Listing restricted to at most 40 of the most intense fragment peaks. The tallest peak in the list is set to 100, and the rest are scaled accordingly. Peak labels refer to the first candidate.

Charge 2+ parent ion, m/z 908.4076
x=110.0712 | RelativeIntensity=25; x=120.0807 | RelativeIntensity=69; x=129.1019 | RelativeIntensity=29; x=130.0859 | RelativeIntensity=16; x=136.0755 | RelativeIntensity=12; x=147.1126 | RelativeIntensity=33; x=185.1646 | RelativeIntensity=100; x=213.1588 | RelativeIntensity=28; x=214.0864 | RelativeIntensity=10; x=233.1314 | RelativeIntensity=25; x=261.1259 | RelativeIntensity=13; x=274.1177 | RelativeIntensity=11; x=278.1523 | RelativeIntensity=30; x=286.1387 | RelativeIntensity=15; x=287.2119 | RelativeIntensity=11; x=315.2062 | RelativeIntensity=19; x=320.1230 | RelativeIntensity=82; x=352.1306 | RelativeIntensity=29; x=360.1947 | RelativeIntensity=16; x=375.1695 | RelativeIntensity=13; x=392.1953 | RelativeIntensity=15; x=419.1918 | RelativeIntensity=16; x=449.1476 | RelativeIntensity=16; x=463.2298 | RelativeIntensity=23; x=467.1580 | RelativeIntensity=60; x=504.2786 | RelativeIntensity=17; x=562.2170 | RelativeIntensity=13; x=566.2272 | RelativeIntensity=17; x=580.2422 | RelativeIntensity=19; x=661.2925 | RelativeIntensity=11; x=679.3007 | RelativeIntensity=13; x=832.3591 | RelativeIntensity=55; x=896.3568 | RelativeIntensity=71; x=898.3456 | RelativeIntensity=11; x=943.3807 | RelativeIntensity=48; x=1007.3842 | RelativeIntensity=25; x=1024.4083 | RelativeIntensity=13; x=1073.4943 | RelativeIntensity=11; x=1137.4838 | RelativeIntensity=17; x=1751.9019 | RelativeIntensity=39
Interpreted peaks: immonium F (120.0807) | y1-H2O (129.1019) | y1-NH3 (130.0859) | y1 (147.1126) | a2 (185.1646) | b2 (213.1588) | y2-NH3 (261.1259) | y2 (278.1523) | int IDG (286.1387) | int DGF (320.1230) | int GFM(ox) (352.1306) | y3-NH3 (375.1695) | y3 (392.1953) | y4 (463.2298) | int DGFM(ox) (467.1580) | b6-H2O (661.2925) | b6 (679.3007) | y9-CH4SO (832.3591) | y9 (896.3568) | y10-NH3 (1007.3842) | y10 (1024.4083) | b11-H2O (1073.4943) | y11 (1137.4838)
Best hit: VIDGFM(ox)IQGGGM(ox)DANMK [0.99]
Theoretical neutral mass: 1814.8001 Da
Error: +0.3 ppm
Cleavages seen: 8 of 16
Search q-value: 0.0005
Stretches of unproven order: V1-I2, D3-M6, G9-D13

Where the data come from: Protein digestion was performed with trypsin. Data acquired on Q Exactive. Where isotope peaks gave a fragment's charge, it was converted to its singly charged m/z.